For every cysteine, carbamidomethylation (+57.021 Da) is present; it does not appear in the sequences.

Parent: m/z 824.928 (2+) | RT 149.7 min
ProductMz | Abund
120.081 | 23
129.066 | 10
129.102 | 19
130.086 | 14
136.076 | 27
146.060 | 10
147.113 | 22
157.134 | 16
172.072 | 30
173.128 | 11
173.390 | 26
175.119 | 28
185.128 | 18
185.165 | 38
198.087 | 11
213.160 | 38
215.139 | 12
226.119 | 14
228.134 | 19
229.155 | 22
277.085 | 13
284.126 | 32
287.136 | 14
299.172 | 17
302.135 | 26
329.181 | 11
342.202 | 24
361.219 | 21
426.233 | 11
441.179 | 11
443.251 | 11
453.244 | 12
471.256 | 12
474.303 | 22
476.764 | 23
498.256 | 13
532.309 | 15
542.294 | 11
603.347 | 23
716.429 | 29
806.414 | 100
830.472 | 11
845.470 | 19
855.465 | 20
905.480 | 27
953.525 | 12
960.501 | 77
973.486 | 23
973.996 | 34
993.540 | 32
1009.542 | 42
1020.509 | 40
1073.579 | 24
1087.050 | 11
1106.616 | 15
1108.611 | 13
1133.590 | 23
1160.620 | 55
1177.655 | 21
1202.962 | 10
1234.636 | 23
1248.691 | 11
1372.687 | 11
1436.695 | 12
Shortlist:
* VLEM(ox)SIDELELSVR 99%
Modifications: oxidation on M4 | Chemical formula: C70H121N17O26S | Calculated mass: 1647.8389 Da | Matched intensity: 30% | Bonds covered: 11 of 13 | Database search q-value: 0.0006 | Residues the ladder does not order: V1-L2, S12-V13
Assignments: 175.119 = y1; 185.165 = a2; 213.160 = b2; 342.202 = b3; 361.219 = y3; 443.251 = internal-LELS; 474.303 = y4; 603.347 = y5; 716.429 = y6; 845.470 = y7; 960.501 = y8; 1073.579 = y9; 1160.620 = y10; 1372.687 = y12-CH4SO; 1436.695 = y12

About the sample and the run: Conditions of this sample: organism: human gut microbiota; material: fecal microbes (stool). The digestion used trypsin. MS2 spectra: HCD, acquired on Orbitrap Fusion.